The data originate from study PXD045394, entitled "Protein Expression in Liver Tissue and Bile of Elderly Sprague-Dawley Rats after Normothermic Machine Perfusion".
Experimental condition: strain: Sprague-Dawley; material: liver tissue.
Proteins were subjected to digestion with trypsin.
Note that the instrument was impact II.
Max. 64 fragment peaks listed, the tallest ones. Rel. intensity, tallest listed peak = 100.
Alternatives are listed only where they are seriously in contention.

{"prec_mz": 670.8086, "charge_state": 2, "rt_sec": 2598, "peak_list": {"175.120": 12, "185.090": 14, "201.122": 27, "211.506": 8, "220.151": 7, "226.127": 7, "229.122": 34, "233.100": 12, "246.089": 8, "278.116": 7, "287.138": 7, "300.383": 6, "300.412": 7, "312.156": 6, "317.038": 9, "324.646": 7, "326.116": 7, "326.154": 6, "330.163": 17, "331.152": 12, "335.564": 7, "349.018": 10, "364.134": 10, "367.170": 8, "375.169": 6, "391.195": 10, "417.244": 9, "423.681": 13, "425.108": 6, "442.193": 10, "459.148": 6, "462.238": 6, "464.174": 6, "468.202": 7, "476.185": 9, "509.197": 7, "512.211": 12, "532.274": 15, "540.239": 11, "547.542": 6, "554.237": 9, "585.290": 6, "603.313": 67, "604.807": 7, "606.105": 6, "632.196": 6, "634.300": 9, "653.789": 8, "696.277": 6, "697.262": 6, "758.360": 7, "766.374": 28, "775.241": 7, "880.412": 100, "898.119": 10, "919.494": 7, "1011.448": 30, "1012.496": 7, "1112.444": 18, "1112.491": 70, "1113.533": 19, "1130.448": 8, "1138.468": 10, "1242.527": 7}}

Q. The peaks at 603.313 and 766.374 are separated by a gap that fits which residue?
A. The difference is 163.061, which corresponds to tyrosine (Y), residue mass 163.063.

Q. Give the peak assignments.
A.
- y1, 175.120
- y3, 417.244
- y4, 532.274
- y5, 603.313
- y6, 766.374
- y7, 880.412
- y8, 1011.448
- y9, 1112.491
- b2, 229.122
- b3, 330.163
- y2-NH3, 287.138
- y5-H2O, 585.290
- b3-H2O, 312.156
- a2, 201.122
- MN internal, 246.089
- NYAD internal, 464.174

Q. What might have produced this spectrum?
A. VETMNYADIER
Est. probability: 99%

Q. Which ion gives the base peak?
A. Identity of m/z 880.412: y7 - the last 7 residues (NYADIER), charge 1+.

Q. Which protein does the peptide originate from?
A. Dihydrolipoyllysine-residue succinyltransferase component of 2-oxoglutarate dehydrogenase complex, mitochondrial (Dlst, Q01205), residues 336 to 346.